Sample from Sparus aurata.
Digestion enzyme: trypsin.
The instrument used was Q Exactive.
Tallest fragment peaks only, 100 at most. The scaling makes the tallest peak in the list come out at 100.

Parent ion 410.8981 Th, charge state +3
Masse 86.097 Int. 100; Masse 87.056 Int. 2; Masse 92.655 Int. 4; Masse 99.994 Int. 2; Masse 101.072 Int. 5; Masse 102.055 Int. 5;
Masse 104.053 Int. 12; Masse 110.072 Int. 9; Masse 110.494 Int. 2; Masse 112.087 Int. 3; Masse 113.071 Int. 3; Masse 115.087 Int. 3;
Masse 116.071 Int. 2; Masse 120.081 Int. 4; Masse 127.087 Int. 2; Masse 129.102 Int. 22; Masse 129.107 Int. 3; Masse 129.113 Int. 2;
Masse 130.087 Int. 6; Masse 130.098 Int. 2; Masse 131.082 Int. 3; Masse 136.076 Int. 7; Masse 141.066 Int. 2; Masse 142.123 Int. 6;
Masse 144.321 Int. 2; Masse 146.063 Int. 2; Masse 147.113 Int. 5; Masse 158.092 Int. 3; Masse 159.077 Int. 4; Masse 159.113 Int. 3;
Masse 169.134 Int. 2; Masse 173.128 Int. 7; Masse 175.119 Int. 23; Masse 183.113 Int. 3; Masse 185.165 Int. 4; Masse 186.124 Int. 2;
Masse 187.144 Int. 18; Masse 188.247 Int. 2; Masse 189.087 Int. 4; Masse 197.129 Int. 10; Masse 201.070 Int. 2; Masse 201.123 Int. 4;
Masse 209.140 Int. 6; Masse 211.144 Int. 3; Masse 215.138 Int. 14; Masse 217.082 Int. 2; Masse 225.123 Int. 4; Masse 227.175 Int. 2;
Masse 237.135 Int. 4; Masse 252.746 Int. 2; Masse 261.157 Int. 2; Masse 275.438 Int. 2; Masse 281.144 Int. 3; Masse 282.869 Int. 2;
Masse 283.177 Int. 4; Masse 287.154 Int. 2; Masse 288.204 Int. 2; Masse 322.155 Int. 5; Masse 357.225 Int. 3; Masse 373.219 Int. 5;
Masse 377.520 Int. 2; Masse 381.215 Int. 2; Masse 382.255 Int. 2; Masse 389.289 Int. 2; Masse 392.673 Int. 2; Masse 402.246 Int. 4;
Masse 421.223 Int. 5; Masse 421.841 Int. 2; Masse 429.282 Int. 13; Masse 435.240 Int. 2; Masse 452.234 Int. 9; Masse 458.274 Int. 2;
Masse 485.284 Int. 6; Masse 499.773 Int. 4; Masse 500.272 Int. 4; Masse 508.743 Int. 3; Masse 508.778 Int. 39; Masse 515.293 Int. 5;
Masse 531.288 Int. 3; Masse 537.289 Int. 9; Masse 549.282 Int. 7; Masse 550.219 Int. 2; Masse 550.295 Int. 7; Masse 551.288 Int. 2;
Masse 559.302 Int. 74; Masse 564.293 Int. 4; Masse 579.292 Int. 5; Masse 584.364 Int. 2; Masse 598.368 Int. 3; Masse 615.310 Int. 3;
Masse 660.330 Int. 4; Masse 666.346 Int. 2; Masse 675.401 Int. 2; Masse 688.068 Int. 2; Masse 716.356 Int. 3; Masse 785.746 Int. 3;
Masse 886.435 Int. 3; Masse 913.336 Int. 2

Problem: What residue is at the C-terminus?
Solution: R = arginine.

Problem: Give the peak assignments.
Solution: [(175.119, "y1 +R"), (402.246, "y3 +VQ"), (531.288, "y4 +E"), (660.330, "y5 +E"), (452.234, "y7^2+ +SR"), (508.778, "y8^2+ +L"), (559.302, "y9^2+ +T"), (215.138, "b2 +IT"), (158.092, "y1-NH3"), (322.155, "y5-NH3^2+"), (886.435, "y7-NH3"), (499.773, "y8-H2O^2+"), (550.295, "y9-H2O^2+"), (197.129, "b2-H2O"), (187.144, "a2"), (173.128, "int. LS-CO"), (183.113, "int. LS-H2O"), (201.123, "int. LS"), (357.225, "int. LSR"), (458.274, "int. TLSR"), (86.097, "immonium L/I"), (101.072, "immonium Q"), (102.055, "immonium E"), (112.087, "immonium R-NH3"), (129.113, "immonium R"), (500.272, "y8-H2O^2+ iso1")]

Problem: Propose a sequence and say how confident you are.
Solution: ITLSREEVQR (secure)

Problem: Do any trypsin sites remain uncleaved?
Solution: 1, on the C-terminal side of R5.

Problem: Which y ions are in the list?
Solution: y1, y3, y4, y5, y7, y8 and y9.

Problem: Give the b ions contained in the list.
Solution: b2.